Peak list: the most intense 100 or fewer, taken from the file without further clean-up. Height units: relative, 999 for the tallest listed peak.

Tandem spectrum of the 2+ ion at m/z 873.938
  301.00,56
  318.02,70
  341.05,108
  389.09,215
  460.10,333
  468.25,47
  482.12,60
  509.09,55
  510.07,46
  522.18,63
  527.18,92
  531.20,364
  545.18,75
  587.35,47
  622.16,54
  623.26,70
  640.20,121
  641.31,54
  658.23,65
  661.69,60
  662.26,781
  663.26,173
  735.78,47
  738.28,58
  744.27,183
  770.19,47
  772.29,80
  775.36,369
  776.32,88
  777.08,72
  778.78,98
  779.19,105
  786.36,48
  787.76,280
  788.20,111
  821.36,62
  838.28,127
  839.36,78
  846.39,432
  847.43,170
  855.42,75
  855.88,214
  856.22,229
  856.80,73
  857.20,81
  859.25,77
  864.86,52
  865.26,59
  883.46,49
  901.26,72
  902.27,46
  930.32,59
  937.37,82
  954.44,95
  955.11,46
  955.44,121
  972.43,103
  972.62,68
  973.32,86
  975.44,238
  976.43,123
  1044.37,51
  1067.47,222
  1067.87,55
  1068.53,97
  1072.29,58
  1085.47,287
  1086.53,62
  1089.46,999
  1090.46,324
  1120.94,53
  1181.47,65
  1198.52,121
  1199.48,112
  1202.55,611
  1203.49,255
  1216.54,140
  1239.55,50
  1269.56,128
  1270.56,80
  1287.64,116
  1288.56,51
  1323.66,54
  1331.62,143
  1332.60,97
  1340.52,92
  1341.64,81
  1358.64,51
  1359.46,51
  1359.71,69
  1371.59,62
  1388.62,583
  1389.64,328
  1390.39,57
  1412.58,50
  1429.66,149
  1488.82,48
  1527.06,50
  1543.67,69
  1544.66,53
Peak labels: 301.00 (y3-NH3) | 318.02 (y3) | 341.05 (b4-H2O) | 389.09 (y4) | 460.10 (y5) | 527.18 (b6-H2O) | 531.20 (y6) | 545.18 (b6) | 640.20 (b7-H2O) | 641.31 (b7-H2O 13C) | 658.23 (b7) | 662.26 (y7) | 663.26 (y7 13C) | 744.27 (a8 or y15++) | 772.29 (b8) | 775.36 (y8) | 776.32 (y8 13C) | 787.76 (y16++) | 838.28 (y17++) | 846.39 (y9) | 847.43 (y9 13C) | 864.86 (p-H2O++) | 883.46 (b9-H2O) | 901.26 (b9) | 902.27 (b9 13C) | 954.44 (b10-H2O) | 955.44 (b10-NH3) | 972.43 (b10) | 975.44 (y10) | 976.43 (y10 13C) | 1067.47 (b11-H2O) | 1085.47 (b11) | 1086.53 (b11 13C) | 1089.46 (y11) | 1090.46 (y11 13C) | 1198.52 (b12-H2O) | 1202.55 (y12) | 1203.49 (y12 13C) | 1216.54 (b12) | 1269.56 (b13-H2O) | 1287.64 (b13) | 1288.56 (b13 13C) | 1331.62 (y13) | 1332.60 (y13 13C) | 1340.52 (b14-H2O) | 1341.64 (b14-H2O 13C) | 1358.64 (b14) | 1359.46 (b14 13C) | 1371.59 (y14-NH3) | 1388.62 (y14) | 1389.64 (y14 13C) | 1412.58 (b15-NH3) | 1429.66 (b15) | 1543.67 (b16) | 1544.66 (b16 13C)
Best hit: ATSVGEINEAIMAAANGK
How sure: 0.99
Not ruled out: n/a
Mods: none
Formula: C72H123N21O27S
Monoisotopic mass: 1745.8618 Da
Matched intensity: 76%
Bond coverage: 15 of 17
Order not fixed by the main ion series: S3-V4, G17-K18

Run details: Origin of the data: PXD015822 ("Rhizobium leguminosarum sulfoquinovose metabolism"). This one is from Rhizobium cf. leguminosarum. Conditions of this sample: material: whole cell lysate; treatment: sulfoquinovose. For digestion, trypsin was used. Fragmentation by CID; spectra measured on LTQ Orbitrap Elite. The fragment scans are low resolution (about ±0.5 m/z).